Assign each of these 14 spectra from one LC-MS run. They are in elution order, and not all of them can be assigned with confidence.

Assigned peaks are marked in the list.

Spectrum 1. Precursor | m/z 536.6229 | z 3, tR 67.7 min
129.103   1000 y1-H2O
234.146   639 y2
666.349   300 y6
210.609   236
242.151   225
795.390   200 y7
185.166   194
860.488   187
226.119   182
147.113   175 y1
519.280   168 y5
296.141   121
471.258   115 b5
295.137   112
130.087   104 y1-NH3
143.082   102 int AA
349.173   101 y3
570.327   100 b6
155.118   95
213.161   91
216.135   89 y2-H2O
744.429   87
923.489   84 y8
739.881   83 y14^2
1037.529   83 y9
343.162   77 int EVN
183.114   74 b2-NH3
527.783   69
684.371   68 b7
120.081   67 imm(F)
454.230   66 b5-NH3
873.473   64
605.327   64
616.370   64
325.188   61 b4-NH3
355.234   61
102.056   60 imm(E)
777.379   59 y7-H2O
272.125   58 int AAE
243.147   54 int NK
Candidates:
1. KAAAEVNKEFGLDSK as its M+1 isotope	near certain
From protein: fumarate hydratase (Fum1, Q8SXM1) | Stretches of unproven order: A2-E5, G11-L12

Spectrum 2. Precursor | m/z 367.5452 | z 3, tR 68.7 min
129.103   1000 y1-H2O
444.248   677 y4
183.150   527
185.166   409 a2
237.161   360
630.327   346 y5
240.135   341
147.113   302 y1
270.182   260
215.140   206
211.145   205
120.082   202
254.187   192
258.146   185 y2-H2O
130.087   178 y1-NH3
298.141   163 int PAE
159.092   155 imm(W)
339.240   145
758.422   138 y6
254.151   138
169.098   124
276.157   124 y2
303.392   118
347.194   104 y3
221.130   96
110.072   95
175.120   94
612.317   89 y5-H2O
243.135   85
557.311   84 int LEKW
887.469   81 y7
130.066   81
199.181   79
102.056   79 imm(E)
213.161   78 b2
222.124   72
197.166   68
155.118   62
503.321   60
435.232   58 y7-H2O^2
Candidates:
1. VLEKWPAEK as its M+1 isotope	near certain
Stretches of unproven order: V1-L2

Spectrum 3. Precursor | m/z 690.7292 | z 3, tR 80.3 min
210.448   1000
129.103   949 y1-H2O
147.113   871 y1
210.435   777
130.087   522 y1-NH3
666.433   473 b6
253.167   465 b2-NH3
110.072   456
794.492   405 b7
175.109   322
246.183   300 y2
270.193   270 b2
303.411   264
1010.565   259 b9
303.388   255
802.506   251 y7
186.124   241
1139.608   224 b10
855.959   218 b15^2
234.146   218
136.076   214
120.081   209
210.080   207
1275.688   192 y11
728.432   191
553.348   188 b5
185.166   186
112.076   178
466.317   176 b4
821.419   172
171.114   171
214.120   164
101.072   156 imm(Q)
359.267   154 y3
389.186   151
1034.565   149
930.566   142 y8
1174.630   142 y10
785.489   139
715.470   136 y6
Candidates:
1. IRPVSLQTDEQSKEVLVK as its M+1 isotope	near certain
Stretches of unproven order: I1-R2, P3-V4, K13-V15

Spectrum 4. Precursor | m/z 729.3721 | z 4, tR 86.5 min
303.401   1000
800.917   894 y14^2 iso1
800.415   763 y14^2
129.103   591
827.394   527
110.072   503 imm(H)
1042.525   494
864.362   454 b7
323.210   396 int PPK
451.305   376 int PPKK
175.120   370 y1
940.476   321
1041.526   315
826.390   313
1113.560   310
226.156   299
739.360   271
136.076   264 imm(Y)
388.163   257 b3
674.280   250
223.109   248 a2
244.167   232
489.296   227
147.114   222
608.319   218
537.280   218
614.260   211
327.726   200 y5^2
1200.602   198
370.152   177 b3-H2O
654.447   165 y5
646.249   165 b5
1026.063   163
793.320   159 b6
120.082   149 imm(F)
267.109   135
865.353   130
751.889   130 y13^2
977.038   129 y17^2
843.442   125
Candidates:
1. SYHEEFAPPKKPMTDDVTGEPLIRR as its M+1 isotope	very likely
From protein: Adenylate kinase 2 (Ak2, Q9U915) | Stretches of unproven order: S1-H3, P9-K11, M13-E20, P21-R24

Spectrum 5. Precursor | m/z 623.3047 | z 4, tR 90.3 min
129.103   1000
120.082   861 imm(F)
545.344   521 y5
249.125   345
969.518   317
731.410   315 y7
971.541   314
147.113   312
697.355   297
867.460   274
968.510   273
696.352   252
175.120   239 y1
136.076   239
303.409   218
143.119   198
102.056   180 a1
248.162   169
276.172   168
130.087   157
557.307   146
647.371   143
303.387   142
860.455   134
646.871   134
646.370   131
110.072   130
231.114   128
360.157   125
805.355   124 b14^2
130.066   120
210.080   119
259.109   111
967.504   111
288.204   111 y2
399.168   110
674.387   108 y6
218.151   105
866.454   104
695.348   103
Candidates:
1. EMREESKETTATTDFGEGSLLR as its M+3 isotope	very likely
From protein: Heat shock protein 75 kDa, mitochondrial (Trap1, A1Z6L9) | Stretches of unproven order: E1-D14, G18-L20

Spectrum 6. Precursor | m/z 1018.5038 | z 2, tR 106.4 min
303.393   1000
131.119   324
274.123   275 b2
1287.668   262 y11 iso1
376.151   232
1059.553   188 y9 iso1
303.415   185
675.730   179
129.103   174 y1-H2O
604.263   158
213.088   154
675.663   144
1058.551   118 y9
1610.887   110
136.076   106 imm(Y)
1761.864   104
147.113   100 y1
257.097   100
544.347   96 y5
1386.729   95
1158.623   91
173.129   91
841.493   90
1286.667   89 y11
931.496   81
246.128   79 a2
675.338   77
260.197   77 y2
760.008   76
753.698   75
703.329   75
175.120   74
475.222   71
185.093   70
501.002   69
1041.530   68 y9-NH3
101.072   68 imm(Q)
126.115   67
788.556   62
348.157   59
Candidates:
1. LC(cam)PDYVEVQEEQGNLLK as its M+2 isotope	toss-up
2. LC(cam)PDYVEVQ(deam)EEQGNLLK as its M+1 isotope	long shot
3. LC(cam)PDYVEVQEEQ(deam)GNLLK as its M+1 isotope	long shot

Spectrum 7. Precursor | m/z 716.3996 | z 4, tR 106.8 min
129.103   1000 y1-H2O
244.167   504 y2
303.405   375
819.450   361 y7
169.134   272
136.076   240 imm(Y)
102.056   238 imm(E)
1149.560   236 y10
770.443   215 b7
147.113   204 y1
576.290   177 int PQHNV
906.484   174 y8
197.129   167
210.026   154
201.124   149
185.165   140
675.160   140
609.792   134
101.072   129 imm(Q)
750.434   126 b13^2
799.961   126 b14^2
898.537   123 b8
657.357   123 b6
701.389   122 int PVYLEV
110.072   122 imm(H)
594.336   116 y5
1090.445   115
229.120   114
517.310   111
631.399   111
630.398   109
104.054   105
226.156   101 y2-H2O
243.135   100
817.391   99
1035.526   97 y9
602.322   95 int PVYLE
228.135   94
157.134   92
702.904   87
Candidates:
1. KALNTELKPVYLEVINESPQHNVPK as its M+2 isotope	near certain
From protein: BolA-like protein DDB_G0274169 (CG13621, Q9VC53) | Stretches of unproven order: K1-E6, P9-E13, P19-Q20, H21-V23

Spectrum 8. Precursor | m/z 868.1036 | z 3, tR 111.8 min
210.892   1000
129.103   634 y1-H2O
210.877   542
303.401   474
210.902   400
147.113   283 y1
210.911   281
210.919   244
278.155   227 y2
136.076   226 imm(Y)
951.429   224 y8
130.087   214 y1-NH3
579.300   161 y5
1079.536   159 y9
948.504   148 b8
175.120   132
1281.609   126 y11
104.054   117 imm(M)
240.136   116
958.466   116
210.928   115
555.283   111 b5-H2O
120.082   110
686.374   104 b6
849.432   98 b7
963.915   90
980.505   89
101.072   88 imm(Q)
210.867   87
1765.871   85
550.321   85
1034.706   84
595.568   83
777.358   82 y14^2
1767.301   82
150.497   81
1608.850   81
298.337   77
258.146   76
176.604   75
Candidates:
1. VSEKELYVVSNAAMKEQDMGIMK as its M+2 isotope	very likely
From protein: Aminomethyltransferase (Gcst, Q5BII9) | Stretches of unproven order: V1-L6, S10-A12, A13-M14, E16-D18, M19-I21

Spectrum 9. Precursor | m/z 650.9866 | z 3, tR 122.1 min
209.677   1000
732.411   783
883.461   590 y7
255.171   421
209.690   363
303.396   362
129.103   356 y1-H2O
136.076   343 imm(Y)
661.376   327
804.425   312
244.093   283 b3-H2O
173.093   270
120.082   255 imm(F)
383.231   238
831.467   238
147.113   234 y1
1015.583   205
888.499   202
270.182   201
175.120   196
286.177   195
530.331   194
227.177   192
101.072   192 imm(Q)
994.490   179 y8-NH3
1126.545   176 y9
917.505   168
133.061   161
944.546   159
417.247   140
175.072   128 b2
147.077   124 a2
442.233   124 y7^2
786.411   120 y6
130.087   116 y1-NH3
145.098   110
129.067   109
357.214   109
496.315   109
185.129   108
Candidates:
1. SSSSSYLIDQPEYSFLK	very likely
From protein: aldehyde dehydrogenase (NAD(+)) (Aldh7A1, Q8SXQ1) | Stretches of unproven order: S3-I8, D9-Q10, E12-L16

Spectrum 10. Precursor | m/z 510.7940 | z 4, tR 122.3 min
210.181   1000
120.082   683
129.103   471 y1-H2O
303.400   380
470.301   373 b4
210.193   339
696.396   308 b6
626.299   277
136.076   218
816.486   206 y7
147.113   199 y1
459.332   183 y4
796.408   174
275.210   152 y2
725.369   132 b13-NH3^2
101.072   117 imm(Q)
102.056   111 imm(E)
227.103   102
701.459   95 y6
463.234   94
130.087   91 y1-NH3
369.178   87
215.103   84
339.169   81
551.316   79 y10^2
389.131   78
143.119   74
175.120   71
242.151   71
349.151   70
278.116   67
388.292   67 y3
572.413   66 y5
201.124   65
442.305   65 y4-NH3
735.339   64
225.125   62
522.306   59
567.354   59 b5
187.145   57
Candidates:
1. KIDLPELQGDIDEIAIKK as its M+2 isotope	very likely
From protein: Inosine triphosphate pyrophosphatase (CG8891, Q9VMW7) | Stretches of unproven order: K1-L4, L7-Q8, G9-I11

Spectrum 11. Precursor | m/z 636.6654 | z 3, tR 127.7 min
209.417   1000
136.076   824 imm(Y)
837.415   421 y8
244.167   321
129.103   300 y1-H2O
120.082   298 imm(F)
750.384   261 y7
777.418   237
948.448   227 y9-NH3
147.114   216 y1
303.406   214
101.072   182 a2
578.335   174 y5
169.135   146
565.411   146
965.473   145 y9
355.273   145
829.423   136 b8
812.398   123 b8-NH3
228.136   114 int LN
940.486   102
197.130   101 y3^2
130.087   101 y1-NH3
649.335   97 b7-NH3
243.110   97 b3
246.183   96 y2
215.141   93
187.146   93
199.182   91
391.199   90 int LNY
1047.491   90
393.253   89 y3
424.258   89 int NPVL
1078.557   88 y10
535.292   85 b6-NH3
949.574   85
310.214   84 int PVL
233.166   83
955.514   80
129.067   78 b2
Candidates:
1. AGNPVLNYLQSGDGQFVK as its M+1 isotope	near certain
From protein: Phosphoenolpyruvate carboxykinase [GTP] (Pepck2, Q7JXB5) | Stretches of unproven order: A1-G2, P4-Y8, G12-D13, G14-Q15

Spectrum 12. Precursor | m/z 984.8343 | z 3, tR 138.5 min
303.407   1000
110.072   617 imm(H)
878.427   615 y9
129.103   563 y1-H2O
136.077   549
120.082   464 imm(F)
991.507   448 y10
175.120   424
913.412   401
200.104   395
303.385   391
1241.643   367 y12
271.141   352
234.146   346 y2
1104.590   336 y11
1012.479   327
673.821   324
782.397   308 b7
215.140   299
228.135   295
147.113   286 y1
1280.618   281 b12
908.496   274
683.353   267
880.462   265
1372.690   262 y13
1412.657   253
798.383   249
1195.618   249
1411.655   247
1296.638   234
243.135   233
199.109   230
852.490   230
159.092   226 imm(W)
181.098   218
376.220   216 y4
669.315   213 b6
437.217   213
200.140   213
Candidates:
1. FAAHNQLGPMNVLWMHLISTGQEAASK as its M+1 isotope	very likely
From protein: Leucine-rich PPR motif-containing protein, mitochondrial (bsf, Q9VJ86) | Stretches of unproven order: F1-Q6, G8-V12, L13-W14, S19-E23

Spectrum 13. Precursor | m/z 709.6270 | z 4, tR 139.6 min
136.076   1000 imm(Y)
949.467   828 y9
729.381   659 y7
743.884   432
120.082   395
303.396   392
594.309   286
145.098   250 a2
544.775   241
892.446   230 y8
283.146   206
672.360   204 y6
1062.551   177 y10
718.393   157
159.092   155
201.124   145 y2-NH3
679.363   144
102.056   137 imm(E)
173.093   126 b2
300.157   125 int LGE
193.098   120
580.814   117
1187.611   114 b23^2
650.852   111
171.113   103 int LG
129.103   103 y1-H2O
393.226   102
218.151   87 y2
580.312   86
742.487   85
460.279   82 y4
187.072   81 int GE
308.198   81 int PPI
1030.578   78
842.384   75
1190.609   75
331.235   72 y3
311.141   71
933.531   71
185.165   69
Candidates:
1. TAPPILGQHTDEVLGELLGYGPDELAK as its M+2 isotope	very likely
From protein: LP04613p (Dmel\CG10877, Q9VDL4) | Stretches of unproven order: T1-A2, P3-L17, P22-D23, A26-K27

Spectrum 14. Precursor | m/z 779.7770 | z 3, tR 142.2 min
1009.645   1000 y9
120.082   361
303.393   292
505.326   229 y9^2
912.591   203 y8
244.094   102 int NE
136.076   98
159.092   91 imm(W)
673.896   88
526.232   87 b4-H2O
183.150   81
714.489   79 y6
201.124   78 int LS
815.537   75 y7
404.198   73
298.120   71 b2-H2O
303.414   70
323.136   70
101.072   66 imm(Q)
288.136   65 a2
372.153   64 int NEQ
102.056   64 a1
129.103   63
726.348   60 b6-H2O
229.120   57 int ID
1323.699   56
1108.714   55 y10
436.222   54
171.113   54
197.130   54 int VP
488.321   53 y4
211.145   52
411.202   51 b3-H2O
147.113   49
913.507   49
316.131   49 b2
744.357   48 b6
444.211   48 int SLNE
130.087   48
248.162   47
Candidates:
1. EWIDLSLNEQVPPTLLLLSR as its M+1 isotope	very likely
From protein: Mitochondrial proton/calcium exchanger protein (Letm1, P91927) | Stretches of unproven order: E1-W2, I3-S6, L7-Q10, L17-R20

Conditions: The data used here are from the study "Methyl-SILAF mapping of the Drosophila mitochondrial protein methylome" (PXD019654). Organism of origin: Drosophila melanogaster. The study maps mitochondrial protein methylation in Drosophila larvae using stable isotope labelling of amino acids in flies (methyl-SILAF) on holidic food. These runs appear to test whether folate species contribute methyl groups to proteins: larvae were fed heavy-labelled serine and total lysates were compared with a background run. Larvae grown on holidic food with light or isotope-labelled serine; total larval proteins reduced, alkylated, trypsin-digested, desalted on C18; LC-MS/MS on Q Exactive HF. Peptides were generated by digestion with trypsin. Note that fragmentation was by HCD.